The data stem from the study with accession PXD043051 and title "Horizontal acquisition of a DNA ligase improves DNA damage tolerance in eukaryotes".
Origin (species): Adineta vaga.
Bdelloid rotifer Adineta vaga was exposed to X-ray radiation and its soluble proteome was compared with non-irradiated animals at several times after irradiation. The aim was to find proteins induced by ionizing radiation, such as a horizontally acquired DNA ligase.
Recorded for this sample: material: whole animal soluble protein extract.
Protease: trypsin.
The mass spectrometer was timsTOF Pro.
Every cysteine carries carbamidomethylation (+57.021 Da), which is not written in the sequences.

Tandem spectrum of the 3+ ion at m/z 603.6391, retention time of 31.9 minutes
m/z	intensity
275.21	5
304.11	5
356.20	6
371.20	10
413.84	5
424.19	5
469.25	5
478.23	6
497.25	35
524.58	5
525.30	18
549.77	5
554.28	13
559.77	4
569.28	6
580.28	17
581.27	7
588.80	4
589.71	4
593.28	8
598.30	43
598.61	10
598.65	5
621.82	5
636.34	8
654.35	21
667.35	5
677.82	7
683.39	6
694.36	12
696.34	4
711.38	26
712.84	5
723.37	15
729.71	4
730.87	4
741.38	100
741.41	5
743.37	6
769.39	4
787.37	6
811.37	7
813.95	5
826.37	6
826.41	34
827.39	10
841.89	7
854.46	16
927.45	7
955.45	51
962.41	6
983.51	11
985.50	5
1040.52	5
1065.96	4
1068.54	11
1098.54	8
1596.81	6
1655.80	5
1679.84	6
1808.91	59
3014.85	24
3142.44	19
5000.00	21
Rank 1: DRPQTLDEISESYKK
Confidence: confident
PTMs: none
Molecular formula: C77H125N21O29
Theoretical neutral mass: 1807.8952 Da
Error: +0.1 ppm
Share of listed intensity explained: 69%
Backbone bonds with an ion: 10 of 14
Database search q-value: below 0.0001
Observed mass: 1807.895 Da
Fragment annotation: y(2) +KK = 275.21 | y(4) +SY = 525.30 | y(5) +E = 654.35 | y(6) +S = 741.38 | y(6)^2+ = 371.20 | y(7) +I = 854.46 | y(8) +E = 983.51 | y(9) +D = 1098.54 | y(9)^2+ = 549.77 | y(13)^2+ = 769.39 | b(4) = 497.25 | b(5) +T = 598.30 | b(6) +L = 711.38 | b(6)^2+ = 356.20 | b(7) +D = 826.41 | b(8) +E = 955.45 | b(8)^2+ = 478.23 | b(9) +I = 1068.54 | y(5)-18 = 636.34 | y(6)-18 = 723.37 | b(5)-18 = 580.28 | b(5)-17 = 581.27 | b(6)-17 = 694.36 | b(10)-18^2+ = 569.28 | b(12)-17^2+ = 677.82 | a(4) = 469.25 | a(6) = 683.39 | parent = 1808.91 | internal-SES = 304.11